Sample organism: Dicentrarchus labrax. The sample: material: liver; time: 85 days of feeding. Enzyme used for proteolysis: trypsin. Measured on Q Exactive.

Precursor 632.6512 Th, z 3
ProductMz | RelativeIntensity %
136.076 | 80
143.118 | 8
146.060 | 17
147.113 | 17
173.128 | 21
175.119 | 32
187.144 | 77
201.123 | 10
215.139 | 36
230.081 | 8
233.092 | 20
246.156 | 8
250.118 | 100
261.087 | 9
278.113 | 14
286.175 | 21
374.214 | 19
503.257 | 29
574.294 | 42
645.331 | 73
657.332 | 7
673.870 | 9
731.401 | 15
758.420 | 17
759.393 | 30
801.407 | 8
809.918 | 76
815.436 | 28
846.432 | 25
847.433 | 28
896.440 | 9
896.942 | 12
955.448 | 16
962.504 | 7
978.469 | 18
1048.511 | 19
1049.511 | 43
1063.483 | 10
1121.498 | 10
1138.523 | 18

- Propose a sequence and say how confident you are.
  NYTGDRLNFGLAAEQAR
Confidence: 99%

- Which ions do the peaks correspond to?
  136.076  immonium Y
175.119  y_1
246.156  y_2
250.118  a_2
261.087  b_2-NH3
278.113  b_2
374.214  y_3
503.257  y_4
574.294  y_5
645.331  y_6
758.420  y_7
759.393  y_14++
801.407  y_15-NH3++
809.918  y_15++
815.436  y_8
962.504  y_9
1121.498  b_10-NH3
1138.523  b_10

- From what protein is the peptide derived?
  Triokinase/FMN cyclase (tkfc, A0A8P4K830), residues 111 to 127.

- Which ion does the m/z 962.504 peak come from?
  The peak at m/z 962.504 is the ion y_9, which here means the last 9 residues (FGLAAEQAR), charge 1+.

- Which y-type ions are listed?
  y1, y2, y3, y4, y5, y6, y7, y8, y9, y14 and y15.

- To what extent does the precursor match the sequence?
  The error is +1.7 ppm, given a calculated m/z of 632.6501.